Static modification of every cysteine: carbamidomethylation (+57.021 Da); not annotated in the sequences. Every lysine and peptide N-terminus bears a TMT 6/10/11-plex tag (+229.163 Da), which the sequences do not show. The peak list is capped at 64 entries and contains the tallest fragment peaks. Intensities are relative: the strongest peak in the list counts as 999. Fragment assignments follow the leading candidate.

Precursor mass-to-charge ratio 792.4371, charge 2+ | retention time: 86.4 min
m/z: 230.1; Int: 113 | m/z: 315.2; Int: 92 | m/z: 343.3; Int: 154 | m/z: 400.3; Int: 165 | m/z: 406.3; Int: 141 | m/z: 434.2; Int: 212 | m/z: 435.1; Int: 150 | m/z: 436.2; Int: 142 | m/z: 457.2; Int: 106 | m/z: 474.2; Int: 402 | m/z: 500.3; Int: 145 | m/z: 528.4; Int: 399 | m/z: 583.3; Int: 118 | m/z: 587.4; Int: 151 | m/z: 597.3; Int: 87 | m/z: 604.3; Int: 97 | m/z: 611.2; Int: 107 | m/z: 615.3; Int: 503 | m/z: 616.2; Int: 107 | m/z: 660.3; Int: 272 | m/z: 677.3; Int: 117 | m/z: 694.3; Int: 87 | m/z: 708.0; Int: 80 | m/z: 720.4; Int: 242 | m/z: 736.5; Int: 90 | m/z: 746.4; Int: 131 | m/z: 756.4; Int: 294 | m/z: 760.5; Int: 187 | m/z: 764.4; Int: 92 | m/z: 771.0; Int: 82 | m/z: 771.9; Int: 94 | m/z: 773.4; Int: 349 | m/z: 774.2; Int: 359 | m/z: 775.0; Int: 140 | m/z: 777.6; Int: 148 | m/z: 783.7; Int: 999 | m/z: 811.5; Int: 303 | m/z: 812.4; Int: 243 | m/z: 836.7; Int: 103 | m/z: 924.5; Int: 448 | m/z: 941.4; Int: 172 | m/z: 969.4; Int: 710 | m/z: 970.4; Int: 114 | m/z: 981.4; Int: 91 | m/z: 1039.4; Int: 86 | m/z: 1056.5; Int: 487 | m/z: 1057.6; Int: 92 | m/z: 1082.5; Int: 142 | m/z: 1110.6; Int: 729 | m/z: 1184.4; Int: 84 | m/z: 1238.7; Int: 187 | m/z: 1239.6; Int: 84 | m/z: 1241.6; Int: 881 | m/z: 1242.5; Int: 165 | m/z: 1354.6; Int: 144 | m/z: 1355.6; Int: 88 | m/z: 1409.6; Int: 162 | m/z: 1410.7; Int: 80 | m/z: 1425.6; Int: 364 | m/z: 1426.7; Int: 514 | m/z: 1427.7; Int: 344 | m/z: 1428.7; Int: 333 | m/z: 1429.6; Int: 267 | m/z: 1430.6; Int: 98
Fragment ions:
precursor-H2O(2+) 783.7
y12 1241.6
b9 1110.6
y9 969.4
b4 615.3
y10 1056.5
b7 924.5
y4 474.2
b3 528.4
y7 773.4
b6 811.5
y6 660.3
b10 1238.7
y12+i 1242.5
b2 400.3
b12 1409.6
b1 343.3
a4 587.4
a3 500.3
y9+i 970.4
b4+i 616.2
y4-NH3 457.2
y10+i 1057.6
a1 315.2
b4-H2O 597.3
b5-H2O 694.3
b10+i 1239.6
b12+i 1410.7
Shortlist:
* LGQSPVLGEQGNR, probability 99%
Formula: C64[13C]4H115N20[15N]O22 | Calculated monoisotopic mass: 1582.8630 Da | Mass error: -2.1 ppm | Explained intensity: 58% | Source protein: Laminin subunit beta-3 (Lamb3, Q61087) | Position in protein: 1088-1100 | Organism: Mus musculus | Neutral mass: 1582.860 Da

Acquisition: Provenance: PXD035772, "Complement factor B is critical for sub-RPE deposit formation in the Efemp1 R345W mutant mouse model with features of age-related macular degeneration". Derived from Mus musculus. The digest was prepared with trypsin. Note that the data were acquired on Orbitrap Fusion Lumos with CID fragmentation. Expect fragment mass errors of up to 0.5 m/z.